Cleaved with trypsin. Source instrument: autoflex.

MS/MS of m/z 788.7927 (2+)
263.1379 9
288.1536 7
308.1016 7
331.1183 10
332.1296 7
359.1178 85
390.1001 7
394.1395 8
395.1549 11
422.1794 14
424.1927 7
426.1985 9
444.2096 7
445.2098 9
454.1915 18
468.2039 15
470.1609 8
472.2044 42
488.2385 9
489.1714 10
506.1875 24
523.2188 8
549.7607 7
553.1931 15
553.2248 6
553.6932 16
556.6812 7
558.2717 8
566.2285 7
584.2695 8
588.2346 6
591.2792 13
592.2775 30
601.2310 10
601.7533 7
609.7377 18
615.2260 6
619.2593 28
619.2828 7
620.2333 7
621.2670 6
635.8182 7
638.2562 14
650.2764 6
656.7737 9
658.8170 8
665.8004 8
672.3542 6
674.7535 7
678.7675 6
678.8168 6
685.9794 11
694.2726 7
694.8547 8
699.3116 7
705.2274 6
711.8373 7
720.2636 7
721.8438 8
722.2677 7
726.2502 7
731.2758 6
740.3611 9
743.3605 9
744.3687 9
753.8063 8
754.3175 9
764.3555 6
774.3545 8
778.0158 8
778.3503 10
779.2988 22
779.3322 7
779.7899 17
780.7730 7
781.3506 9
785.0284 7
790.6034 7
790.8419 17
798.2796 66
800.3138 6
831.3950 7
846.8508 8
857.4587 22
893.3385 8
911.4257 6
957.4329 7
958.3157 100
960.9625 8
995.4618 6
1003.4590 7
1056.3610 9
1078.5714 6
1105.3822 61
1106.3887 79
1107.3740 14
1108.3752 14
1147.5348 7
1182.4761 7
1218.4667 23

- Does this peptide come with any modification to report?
  The answer is yes: carbamidomethylation on C7, carbamidomethylation on C8 and carbamidomethylation on C11.

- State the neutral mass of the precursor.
  The value is 1575.571 Da, the product of (m/z − 1.00728) and 2.

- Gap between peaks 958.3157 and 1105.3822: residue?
  For a gap of 147.0665, the match is phenylalanine (F), with residue mass 147.0684.

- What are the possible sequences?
  1. DGGELFC[+57.0215]C[+57.0215]DTC[+57.0215]SR (prob. 99%)

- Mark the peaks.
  {"359.1178": "b4", "422.1794": "y3", "444.2096": "a5", "454.1915": "b5-H2O", "472.2044": "b5", "553.1931": "y8^2+", "553.6932": "y8^2+ 13C", "601.2310": "y9-NH3^2+", "609.7377": "y9^2+", "638.2562": "y5", "722.2677": "y12-H2O^2+", "731.2758": "y12^2+", "779.2988": "b7", "779.7899": "p-H2O^2+", "798.2796": "y6", "958.3157": "y7", "1105.3822": "y8", "1106.3887": "y8 13C", "1218.4667": "y9"}

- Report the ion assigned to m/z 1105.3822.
  The signal at m/z 1105.3822 corresponds to y8, namely the last 8 residues (FCCDTCSR), charge 1+.

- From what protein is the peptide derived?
  Nuclear body protein SP140 (SP140, Q13342), residues 698 to 710 (not unique: other genes encoding it, 1).

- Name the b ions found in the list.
  b4, b5 and b7.

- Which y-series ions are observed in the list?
  y3, y5, y6, y7, y8, y9 and y12.